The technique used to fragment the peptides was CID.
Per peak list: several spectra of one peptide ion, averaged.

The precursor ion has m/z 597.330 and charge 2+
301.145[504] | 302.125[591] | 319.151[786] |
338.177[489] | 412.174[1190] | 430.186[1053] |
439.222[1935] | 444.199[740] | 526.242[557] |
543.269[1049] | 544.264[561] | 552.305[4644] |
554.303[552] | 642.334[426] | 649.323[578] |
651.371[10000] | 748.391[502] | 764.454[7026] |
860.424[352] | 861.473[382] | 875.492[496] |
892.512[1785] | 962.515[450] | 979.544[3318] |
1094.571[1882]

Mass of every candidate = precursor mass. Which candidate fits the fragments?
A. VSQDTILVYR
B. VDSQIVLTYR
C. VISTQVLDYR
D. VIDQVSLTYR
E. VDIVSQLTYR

B
Matched b and y ion counts: 4 for A, 12 for B, 2 for C, 5 for D and 6 for E.

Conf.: secure
Peak identities: 651.371 (y5); 764.454 (y6); 552.305 (y4); 979.544 (y8); 439.222 (y3); 1094.571 (y9); 892.512 (y7); 412.174 (b4-H2O); 430.186 (b4); 543.269 (b5); 444.199 (internal-DSQI); 302.125 (b3); 544.264 (b5 isotope); 526.242 (b5-NH3); 875.492 (y7-NH3); 338.177 (y2); 962.515 (y8-NH3); 642.334 (b6)